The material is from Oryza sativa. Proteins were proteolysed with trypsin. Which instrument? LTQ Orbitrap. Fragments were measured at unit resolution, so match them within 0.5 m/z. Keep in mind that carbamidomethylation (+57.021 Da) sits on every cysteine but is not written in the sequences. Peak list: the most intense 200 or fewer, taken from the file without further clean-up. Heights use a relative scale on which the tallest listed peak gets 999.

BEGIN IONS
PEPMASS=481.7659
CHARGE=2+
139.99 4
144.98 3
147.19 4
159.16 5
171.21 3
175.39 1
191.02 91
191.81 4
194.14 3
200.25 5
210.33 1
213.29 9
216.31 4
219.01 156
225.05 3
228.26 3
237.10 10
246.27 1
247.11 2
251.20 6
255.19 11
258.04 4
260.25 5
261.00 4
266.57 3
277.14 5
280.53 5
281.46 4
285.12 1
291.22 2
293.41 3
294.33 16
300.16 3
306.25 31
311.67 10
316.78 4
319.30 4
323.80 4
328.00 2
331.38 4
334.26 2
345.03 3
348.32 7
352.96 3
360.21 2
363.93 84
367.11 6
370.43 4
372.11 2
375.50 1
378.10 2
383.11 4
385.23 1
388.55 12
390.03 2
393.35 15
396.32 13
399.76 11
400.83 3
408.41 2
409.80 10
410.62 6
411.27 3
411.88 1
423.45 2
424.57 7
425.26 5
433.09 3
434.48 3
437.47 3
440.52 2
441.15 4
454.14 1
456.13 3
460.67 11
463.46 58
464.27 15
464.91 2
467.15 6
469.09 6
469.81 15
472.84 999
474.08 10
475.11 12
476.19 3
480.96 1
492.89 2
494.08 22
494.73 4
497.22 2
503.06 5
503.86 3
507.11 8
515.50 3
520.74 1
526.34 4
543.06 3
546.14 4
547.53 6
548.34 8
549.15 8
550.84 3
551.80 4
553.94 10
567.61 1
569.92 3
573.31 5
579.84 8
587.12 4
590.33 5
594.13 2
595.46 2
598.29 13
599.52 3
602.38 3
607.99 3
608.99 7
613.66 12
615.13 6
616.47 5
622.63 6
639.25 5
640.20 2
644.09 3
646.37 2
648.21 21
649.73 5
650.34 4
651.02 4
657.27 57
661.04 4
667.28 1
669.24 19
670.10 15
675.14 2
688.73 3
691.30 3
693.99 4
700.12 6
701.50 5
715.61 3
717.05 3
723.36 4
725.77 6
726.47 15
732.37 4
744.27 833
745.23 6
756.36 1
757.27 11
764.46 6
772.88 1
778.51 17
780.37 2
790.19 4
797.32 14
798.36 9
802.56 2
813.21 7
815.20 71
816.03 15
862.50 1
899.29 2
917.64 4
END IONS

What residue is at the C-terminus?
K (lysine).

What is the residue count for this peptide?
Length: 8 residues.

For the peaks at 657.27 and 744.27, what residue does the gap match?
Gap: 87.00 | Match: serine (S) | Residue mass: 87.03

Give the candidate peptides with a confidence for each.
FASYTVFK
Estimated probability: 99%

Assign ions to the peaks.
{"191.02": "a2", "219.01": "b2", "306.25": "b3", "363.93": "y6-H2O++", "472.84": "precursor-H2O++", "494.08": "y4", "657.27": "y5", "744.27": "y6", "745.23": "y6 isotope", "815.20": "y7", "816.03": "y7 isotope"}

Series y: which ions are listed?
y4, y5, y6 and y7.